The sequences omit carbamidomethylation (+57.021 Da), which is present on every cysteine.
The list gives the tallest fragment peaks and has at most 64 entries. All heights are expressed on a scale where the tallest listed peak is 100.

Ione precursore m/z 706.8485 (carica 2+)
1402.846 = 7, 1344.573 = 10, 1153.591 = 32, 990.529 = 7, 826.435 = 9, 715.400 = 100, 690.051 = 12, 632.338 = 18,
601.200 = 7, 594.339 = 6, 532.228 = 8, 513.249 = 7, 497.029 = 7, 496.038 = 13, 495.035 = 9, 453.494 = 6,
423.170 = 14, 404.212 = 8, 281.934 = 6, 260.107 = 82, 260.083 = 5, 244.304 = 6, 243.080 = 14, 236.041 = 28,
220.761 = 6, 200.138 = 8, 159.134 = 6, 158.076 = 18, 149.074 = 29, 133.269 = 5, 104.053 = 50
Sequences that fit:
1. MQYFQPTIQEK: probable
Modifications: none; Formula: C64H97N15O19S; Calculated monoisotopic mass: 1411.6806 Da; Bonds covered: 4 of 10; Protein's organism: Homo sapiens; Order taken from the database: M1-Q2, F4-Q5, P6-I8, Q9-K11
Fragment assignments: 404.212 is y3 | 715.400 is y6 | 990.529 is y8 | 1153.591 is y9 | 260.107 is b2 | 423.170 is b3 | 826.435 is y7-NH3 | 243.080 is b2-NH3 | 104.053 is M immonium

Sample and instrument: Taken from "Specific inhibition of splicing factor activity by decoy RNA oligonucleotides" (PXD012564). The sample was sourced from Homo sapiens. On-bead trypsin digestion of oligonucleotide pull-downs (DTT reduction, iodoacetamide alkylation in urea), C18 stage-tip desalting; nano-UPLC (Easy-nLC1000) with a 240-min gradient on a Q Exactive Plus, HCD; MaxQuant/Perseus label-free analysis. The sample: strain: HEK293; material: nuclear extract; extract: biotinylated RNA oligonucleotide pull-down. The digestion used trypsin. Note that fragments of known charge are reported as if singly charged.